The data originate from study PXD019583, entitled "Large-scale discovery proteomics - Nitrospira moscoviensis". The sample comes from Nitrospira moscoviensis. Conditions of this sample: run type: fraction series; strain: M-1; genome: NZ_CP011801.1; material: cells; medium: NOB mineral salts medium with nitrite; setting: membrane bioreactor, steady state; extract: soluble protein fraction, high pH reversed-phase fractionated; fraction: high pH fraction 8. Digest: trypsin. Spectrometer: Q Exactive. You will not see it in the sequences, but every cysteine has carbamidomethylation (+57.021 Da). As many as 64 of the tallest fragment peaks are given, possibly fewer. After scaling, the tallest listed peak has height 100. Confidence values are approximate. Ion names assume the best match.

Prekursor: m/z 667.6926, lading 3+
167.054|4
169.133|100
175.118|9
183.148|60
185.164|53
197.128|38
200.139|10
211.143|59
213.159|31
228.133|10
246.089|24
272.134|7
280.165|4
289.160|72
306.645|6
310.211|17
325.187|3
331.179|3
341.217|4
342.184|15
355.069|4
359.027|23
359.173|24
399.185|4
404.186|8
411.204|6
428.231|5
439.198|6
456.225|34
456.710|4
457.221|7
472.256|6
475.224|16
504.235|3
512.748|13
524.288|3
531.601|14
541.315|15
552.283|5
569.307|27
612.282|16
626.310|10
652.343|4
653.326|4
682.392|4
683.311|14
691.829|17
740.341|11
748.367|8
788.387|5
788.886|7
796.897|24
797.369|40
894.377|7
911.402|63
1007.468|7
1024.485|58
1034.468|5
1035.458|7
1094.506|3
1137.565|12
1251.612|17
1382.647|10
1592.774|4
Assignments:
ion	m/z
y1 +R	175.12
y2 +N	289.16
y3 +D	404.19
y4 +A	475.22
y5 +H	612.28
y5²⁺	306.65
y6 +A	683.31
y7 +G	740.34
y8 +G	797.37
y8²⁺	399.19
y9 +N	911.40
y10 +I	1024.49
y10²⁺	512.75
y11 +I	1137.57
y12 +N	1251.61
y12²⁺	626.31
y13 +M	1382.65
y13²⁺	691.83
y14²⁺ +L	748.37
y15 +P	1592.77
y15²⁺	796.90
b2 +VL	213.16
b3 +P	310.21
y2-NH3	272.13
y9-NH3	894.38
y10-NH3	1007.47
y10-NH3²⁺	504.24
y15-NH3²⁺	788.39
a2	185.16
internal-PV-CO	169.13
internal-LP-CO	183.15
internal-PV	197.13
internal-NI-CO	200.14
internal-LP	211.14
internal-NI	228.13
internal-MN	246.09
internal-NII	341.22
internal-PLM	342.18
internal-LMN	359.17
internal-PLMN	456.23
internal-LMNI	472.26
internal-PLMNI	569.31
internal-PVPLMN	652.34
internal-PLMNII	682.39
y15-NH3²⁺+i	788.89
Best match: VLPVPLMNIINGGAHADNR
Estimated confidence: 99%
Molecular formula: C87H145N27O25S | Calculated mass: 2000.0626 Da | Precursor mass error: -3.3 ppm | Explained intensity: 89% | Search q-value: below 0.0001 | Source protein: Enolase (eno, A0A0K2GFS9) | Position in protein: 141-159